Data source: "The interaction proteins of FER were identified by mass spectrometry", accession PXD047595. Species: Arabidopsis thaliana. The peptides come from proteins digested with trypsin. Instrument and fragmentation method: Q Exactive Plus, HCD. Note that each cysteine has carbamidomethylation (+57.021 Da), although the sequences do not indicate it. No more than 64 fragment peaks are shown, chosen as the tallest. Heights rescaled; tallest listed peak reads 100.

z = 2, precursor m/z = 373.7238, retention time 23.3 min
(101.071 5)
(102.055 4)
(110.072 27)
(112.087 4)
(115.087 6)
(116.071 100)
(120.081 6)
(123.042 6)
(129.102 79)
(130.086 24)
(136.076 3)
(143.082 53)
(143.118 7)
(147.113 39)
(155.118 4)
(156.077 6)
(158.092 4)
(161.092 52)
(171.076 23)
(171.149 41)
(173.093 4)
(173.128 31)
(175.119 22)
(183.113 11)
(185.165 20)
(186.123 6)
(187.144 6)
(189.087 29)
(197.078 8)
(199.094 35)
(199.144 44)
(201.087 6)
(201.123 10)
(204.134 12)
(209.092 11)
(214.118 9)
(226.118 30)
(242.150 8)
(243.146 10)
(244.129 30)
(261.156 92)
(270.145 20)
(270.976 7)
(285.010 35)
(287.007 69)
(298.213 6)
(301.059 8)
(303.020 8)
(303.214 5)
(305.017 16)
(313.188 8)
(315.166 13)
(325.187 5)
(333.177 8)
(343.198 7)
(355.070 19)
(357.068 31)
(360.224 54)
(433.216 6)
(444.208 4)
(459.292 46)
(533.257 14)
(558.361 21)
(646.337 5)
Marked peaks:
261.156  y2
129.102  y1-H2O
360.224  y3
161.092  a2
459.292  y4
147.113  y1
244.129  y2-NH3
189.087  b2
130.086  y1-NH3
171.076  b2-H2O
558.361  y5
270.145  b3-H2O
243.146  y2-H2O
313.188  int. VVN
343.198  y3-NH3
298.213  int. VVV
Ranked matches:
1. STVVVNK (prob. 99%)
Modifications: none
Monoisotopic mass: 745.4334 Da
Mass error: -0.5 ppm
Backbone bonds with an ion: 5 of 6
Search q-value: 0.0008
Order not shown by the fragments: S1-T2